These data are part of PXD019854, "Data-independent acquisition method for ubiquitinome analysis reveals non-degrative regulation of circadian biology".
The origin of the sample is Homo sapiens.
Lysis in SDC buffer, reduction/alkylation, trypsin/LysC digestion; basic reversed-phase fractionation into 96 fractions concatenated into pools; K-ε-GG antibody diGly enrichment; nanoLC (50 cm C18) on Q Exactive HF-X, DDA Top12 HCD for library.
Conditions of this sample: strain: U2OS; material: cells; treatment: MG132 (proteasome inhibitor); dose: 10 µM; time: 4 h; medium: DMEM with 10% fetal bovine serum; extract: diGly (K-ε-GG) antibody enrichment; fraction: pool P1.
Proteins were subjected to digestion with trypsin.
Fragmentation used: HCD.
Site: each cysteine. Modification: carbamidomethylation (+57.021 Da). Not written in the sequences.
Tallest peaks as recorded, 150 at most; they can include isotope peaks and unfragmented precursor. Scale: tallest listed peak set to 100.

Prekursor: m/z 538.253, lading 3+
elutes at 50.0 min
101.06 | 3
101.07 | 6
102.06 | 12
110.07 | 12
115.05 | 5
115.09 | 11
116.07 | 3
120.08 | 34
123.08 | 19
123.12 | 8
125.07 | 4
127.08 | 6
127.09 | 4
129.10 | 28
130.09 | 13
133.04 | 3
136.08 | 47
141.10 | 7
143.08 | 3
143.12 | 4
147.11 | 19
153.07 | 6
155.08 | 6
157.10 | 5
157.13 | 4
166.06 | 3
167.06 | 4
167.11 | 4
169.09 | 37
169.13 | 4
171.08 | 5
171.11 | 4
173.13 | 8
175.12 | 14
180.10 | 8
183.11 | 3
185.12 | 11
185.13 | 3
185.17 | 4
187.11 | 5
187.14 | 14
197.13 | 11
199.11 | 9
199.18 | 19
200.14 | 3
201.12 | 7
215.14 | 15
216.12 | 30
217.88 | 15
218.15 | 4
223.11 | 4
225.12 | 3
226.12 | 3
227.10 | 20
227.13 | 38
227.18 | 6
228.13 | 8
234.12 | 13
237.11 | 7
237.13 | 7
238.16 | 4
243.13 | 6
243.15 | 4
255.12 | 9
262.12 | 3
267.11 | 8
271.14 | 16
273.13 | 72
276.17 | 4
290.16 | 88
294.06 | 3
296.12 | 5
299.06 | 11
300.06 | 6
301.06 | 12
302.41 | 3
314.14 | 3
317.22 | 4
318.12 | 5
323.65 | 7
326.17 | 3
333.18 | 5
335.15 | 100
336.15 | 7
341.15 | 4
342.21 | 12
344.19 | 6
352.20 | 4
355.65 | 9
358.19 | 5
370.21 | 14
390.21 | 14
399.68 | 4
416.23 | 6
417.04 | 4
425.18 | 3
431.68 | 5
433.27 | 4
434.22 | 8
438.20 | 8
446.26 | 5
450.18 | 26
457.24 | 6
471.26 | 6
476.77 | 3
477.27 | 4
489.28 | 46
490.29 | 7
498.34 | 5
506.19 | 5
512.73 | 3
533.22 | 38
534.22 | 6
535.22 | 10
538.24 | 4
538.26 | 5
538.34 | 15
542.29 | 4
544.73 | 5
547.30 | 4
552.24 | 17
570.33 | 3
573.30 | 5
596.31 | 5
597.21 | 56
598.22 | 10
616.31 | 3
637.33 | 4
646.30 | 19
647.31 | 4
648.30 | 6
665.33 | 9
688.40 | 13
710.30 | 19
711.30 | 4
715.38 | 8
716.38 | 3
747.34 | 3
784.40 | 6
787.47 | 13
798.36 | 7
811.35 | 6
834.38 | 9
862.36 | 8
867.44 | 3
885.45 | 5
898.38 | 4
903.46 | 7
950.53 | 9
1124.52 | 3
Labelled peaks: 102.06 = E immonium, 120.08 = F immonium, 133.04 = C(cam) immonium, 175.12 = y1, 296.12 = int PES-H2O, 314.14 = int PES, 318.12 = y2-NH3, 323.65 = y5-CH4SO²⁺, 326.17 = int VPE, 335.15 = y2, 336.15 = y2 isotope, 355.65 = y5²⁺, 358.19 = b5²⁺, 390.21 = b2, 450.18 = y3, 489.28 = b3, 490.29 = b3 isotope, 533.22 = y4-CH4SO, 534.22 = y4-CH4SO isotope, 597.21 = y4, 598.22 = y4 isotope, 646.30 = y5-CH4SO, 647.31 = y5-CH4SO isotope, 710.30 = y5, 711.30 = y5 isotope, 715.38 = b5, 716.38 = b5 isotope, 747.34 = y6-CH4SO, 784.40 = b6-H2O, 811.35 = y6, 834.38 = y7-CH4SO, 885.45 = b7-H2O, 898.38 = y7, 903.46 = b7
First choice: FK(gg)VPESTLM(ox)DCR
Posterior probability: 0.99
Other possibilities: none
Modified residues: a diglycine remnant of ubiquitin on K2 and oxidation on M9
Elemental formula: C67H109N19O23S2
Share of listed intensity explained: 32%
Bond coverage: 9 of 11
Source protein: Transmembrane protein 131-like (TMEM131L, A2VDJ0)
Residues whose order the peaks leave open: F1-K2, P4-E5